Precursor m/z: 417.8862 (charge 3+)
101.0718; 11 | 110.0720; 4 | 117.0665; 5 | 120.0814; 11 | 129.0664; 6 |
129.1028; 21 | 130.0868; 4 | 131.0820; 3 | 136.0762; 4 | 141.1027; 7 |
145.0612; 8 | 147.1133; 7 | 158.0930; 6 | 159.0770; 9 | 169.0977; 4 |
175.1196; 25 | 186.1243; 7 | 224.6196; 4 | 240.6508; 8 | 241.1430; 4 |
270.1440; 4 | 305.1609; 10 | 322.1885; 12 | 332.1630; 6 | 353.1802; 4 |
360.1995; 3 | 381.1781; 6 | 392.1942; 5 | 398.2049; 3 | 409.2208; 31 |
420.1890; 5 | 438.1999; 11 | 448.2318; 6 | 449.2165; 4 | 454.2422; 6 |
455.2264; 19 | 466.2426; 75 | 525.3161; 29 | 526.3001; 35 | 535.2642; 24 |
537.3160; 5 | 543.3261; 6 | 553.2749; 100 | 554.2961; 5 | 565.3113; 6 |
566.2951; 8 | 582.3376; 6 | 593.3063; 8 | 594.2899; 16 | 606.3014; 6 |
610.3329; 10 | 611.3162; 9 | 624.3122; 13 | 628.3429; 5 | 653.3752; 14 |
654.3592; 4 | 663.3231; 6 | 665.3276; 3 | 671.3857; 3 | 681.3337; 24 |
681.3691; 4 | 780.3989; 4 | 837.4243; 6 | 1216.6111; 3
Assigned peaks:
553.2749 y5
466.2426 y4
409.2208 y3
175.1196 y1
535.2642 y5-H2O
681.3337 y7
455.2264 b4-NH3
624.3122 y6
322.1885 y2
120.0814 imm(F)
101.0718 a1
610.3329 b6-H2O
305.1609 y2-NH3
611.3162 b6-NH3
159.0770 AS internal
145.0612 SG internal
663.3231 y7-H2O
158.0930 y1-NH3
606.3014 y6-H2O
332.1630 y7-H2O++
129.0664 GA internal
454.2422 b4-H2O
448.2318 y4-H2O
837.4243 y9
392.1942 y3-NH3
117.0665 SG-CO internal
554.2961 b5-NH3
628.3429 b6
449.2165 y4-NH3
780.3989 y8
681.3691 b7-H2O
224.6196 y4-H2O++
398.2049 b3-NH3
131.0820 AS-CO internal
Best hit: QTK[+57.0215]GVGASGSFR, 75%
Precursor neutral mass: 1250.637 Da

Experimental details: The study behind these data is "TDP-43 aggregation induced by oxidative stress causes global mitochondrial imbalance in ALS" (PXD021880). The sample was obtained from Mus musculus. The protease used was trypsin. Run on Q Exactive HF. Note that fragments of known charge are reported as if singly charged.